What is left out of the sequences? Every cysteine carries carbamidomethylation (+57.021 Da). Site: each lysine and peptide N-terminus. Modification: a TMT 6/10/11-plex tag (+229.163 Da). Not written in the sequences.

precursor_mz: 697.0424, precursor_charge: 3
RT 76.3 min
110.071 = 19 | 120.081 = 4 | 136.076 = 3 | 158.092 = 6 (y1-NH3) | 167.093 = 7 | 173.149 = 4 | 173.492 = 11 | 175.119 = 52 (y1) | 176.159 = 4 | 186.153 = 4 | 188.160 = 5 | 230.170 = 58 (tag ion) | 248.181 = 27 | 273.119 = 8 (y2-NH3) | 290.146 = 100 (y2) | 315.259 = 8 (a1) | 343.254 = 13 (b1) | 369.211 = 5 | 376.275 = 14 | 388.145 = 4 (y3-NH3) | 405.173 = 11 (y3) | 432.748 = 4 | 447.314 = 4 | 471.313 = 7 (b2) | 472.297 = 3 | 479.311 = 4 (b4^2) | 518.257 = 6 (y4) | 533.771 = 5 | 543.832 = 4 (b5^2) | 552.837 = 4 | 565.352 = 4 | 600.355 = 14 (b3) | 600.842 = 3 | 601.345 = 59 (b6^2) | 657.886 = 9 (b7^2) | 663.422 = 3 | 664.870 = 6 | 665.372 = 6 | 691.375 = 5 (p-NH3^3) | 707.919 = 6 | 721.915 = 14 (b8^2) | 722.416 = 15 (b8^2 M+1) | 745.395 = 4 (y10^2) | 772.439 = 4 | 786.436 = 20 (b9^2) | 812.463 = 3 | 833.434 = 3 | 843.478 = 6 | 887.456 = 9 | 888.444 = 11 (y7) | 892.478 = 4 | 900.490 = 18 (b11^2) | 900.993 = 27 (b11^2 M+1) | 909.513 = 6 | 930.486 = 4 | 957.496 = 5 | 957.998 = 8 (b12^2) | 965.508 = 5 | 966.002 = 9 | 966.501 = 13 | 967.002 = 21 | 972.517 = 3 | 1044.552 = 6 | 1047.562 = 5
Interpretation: LQEKEDLQELN(deam)DR (high, 99%)
Modified residues: deamidation on N11; Chemical formula: C83[13C]8H151N21[15N]2O32; Precursor mass error: -2.4 ppm; Share of listed intensity explained: 65%; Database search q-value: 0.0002; Neutral mass: 2088.105 Da; Order not shown by the fragments: none

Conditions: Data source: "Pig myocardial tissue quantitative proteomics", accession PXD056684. Taxon: Sus scrofa domesticus. Sample details: strain: Large White; material: myocardial tissue. The digestion used trypsin. The instrument in this experiment was Orbitrap Fusion; ions were fragmented by HCD.